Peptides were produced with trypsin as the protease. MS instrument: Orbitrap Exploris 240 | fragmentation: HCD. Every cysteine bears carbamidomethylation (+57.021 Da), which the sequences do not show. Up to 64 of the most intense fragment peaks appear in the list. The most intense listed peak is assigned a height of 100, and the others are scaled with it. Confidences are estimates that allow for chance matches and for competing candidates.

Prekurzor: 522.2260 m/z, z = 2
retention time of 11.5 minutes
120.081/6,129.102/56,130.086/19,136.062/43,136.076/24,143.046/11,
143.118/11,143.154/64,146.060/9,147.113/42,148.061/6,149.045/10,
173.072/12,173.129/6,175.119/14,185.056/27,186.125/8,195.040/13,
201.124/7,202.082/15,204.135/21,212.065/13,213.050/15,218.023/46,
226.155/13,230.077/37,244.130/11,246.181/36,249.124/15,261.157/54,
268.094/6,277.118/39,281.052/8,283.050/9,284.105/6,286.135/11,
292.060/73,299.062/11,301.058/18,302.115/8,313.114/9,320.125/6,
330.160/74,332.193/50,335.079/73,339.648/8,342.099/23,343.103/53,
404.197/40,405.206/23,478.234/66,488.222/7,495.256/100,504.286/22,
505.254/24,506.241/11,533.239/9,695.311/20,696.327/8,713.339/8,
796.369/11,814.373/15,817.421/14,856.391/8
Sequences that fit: {"DNTW[Dioxidation]YAGGK": "fairly confident, 90%"}
PTMs: dioxidation on W4
Molecular formula: C45H62N12O17
Theoretical neutral mass: 1042.4356 Da
Backbone bonds with an ion: 6 of 8
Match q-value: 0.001
Observed mass: 1042.437 Da
Fragment annotation: 129.102 [y1-H2O], 130.086 [y1-NH3], 136.076 [imm(Y)], 147.113 [y1], 186.125 [y2-H2O], 202.082 [a2], 204.135 [y2], 212.065 [b2-H2O], 213.050 [b2-NH3], 230.077 [b2], 244.130 [y3-NH3], 261.157 [y3], 313.114 [b3-H2O], 332.193 [y4], 478.234 [y5-NH3], 495.256 [y5], 796.369 [y7-H2O], 814.373 [y7]